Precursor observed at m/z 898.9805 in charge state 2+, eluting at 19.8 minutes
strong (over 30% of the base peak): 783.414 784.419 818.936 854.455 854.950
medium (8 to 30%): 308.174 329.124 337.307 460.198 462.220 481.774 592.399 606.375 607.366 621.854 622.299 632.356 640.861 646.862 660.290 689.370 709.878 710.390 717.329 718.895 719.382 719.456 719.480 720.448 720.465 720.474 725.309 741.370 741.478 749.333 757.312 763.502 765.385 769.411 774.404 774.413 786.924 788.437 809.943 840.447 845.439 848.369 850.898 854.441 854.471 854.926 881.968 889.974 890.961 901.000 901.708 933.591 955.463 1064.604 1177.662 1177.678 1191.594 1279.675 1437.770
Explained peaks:
* 462.220 = y5
* 749.333 = y8
* 1191.594 = y12
* 308.174 = b3
* 606.375 = b6
* 719.456 = b7
* 933.591 = b9
* 1177.662 = b11
* 718.895 = b14 2+
* 783.414 = b15 2+
* 818.936 = b16 2+
* 854.455 = b17 2+
* 854.950 = y17-NH3 2+
* 710.390 = b14-NH3 2+
* 774.404 = b15-H2O 2+
* 845.439 = b17-H2O 2+
* 889.974 = precursor-H2O 2+
Ranked matches:
1) AVHKAVLTIDETGTEAAA 99%
Chemical formula: C77H129N21O28
Precursor mass error: +8.3 ppm
Intensity explained: 44%
Cleavages seen: 11 of 17
Observed mass: 1795.946 Da
Order not shown by the fragments: A1-H3, K4-V6, T8-I9, T12-G13

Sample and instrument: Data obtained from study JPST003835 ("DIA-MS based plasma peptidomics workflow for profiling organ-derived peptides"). The analysed material came from Mus musculus. The sample: material: liver; extract: endogenous peptide extract. A protease was not used on the sample before the peptides were measured. The data come from timsTOF HT.